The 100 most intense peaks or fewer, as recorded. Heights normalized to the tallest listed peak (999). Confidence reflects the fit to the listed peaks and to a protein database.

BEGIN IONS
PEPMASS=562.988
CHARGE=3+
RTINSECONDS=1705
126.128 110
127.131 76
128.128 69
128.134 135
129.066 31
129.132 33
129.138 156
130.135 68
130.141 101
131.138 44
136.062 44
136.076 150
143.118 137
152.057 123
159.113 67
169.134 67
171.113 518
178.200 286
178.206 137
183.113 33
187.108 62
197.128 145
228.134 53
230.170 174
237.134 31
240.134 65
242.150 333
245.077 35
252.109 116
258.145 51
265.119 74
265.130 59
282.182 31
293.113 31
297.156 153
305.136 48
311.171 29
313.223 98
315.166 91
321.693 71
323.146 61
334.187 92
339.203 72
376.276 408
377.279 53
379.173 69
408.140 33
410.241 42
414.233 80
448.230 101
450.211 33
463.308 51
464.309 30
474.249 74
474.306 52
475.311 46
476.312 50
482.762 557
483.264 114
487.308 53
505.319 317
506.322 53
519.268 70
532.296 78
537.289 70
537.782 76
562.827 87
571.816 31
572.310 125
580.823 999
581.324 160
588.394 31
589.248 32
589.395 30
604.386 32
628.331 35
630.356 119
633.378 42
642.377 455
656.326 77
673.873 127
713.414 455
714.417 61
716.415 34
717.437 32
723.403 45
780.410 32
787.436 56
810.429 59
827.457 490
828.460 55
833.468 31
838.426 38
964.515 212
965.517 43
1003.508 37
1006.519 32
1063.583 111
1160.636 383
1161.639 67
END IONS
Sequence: IGAVSVPVHNAHEK(tmt)
ID confidence: 0.99
Molecular formula: C72[13C]4H124N21[15N]O21 | Explained intensity: 79% | Source protein: von Willebrand factor A domain-containing protein 8 (Vwa8, Q8CC88) | Protein's organism: Mus musculus | Neutral mass: 1685.942 Da
What each peak is:
126.128 tag reporter
127.131 tag reporter
128.128 tag reporter
128.134 tag reporter
129.066 internal-GA
129.132 tag reporter
129.138 tag reporter
130.135 tag reporter
130.141 tag reporter
131.138 tag reporter
143.118 a2+
159.113 internal-VS-CO
169.134 internal-VP-CO
171.113 b2+
187.108 internal-VS
197.128 internal-VP
228.134 internal-GAV
230.170 cleaved tag
237.134 internal-VH
240.134 internal-AVS-H2O
242.150 b3+
252.109 internal-HN
258.145 internal-AVS
315.166 internal-GAVS
321.693 y3++
323.146 internal-HNA
334.187 internal-PVH
376.276 y1+
377.279 y1+ M+1
410.241 b5-H2O+
414.233 y5++
448.230 internal-PVHN
474.249 y6-NH3++
482.762 y6++
483.264 y6++ M+1
487.308 y2-H2O+
505.319 y2+
506.322 y2+ M+1
519.268 internal-PVHNA
532.296 y7++
571.816 y8-H2O++
572.310 y8-NH3++
580.823 y8++
581.324 y8++ M+1
630.356 y9++
642.377 y3+
656.326 internal-PVHNAH
673.873 y10++
713.414 y4+
714.417 y4+ M+1
723.403 y11++
787.436 y13++
810.429 y5-NH3+
827.457 y5+
828.460 y5+ M+1
964.515 y6+
965.517 y6+ M+1
1063.583 y7+
1160.636 y8+
1161.639 y8+ M+1

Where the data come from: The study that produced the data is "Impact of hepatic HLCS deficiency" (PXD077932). Taxonomy: Mus musculus. Experimental condition: run type: fraction series; material: liver; genotype: Hlcs floxed; time: 24 h fasted; tmt mix: eGFP-injected control and iCre-injected Hlcs liver knockout; fraction: 18. The peptides result from digestion with trypsin. Which instrument and fragmentation? Orbitrap Fusion Lumos and HCD.